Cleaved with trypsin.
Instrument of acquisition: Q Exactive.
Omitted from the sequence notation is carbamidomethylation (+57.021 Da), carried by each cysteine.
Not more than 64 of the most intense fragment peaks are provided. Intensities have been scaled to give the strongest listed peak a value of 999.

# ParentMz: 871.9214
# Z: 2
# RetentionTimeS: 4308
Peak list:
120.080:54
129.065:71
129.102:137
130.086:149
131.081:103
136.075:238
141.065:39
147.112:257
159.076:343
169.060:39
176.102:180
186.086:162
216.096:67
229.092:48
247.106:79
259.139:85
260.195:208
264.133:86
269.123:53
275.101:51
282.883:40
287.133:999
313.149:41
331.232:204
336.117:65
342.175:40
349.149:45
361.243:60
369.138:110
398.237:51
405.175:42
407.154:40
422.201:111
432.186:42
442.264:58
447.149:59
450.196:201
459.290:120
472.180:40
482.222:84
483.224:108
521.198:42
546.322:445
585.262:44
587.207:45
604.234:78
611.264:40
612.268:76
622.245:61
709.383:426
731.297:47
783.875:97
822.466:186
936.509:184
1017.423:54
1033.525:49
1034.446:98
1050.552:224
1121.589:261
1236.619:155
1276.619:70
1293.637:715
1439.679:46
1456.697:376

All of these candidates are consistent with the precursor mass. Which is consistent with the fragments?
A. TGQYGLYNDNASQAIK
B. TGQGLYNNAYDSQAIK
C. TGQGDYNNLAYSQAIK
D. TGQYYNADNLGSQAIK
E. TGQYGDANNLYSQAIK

E, peptide TGQYGDANNLYSQAIK. Count the b and y ions that match: 11 for A, 8 for B, 12 for C, 10 for D and 18 for E.

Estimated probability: 99%
Identified fragments: 147.112 is y1, 260.195 is y2, 331.232 is y3, 459.290 is y4, 546.322 is y5, 709.383 is y6, 822.466 is y7, 936.509 is y8, 1050.552 is y9, 1121.589 is y10, 1236.619 is y11, 1293.637 is y12, 1456.697 is y13, 159.076 is b2, 287.133 is b3, 450.196 is b4, 622.245 is b6, 1034.446 is b10, 129.102 is y1-H2O, 130.086 is y1-NH3, 442.264 is y4-NH3, 1033.525 is y9-NH3, 1276.619 is y12-NH3, 1439.679 is y13-NH3, 783.875 is y14-H2O 2+, 141.065 is b2-H2O, 269.123 is b3-H2O, 432.186 is b4-H2O, 604.234 is b6-H2O, 1017.423 is b10-NH3, 131.081 is a2, 259.139 is a3, 422.201 is a4, 186.086 is int. GQ, 216.096 is int. SQ, 229.092 is int. NN, 336.117 is int. YGD, 342.175 is int. NNL, 349.149 is int. GQY, 407.154 is int. YGDA, 136.075 is Y immonium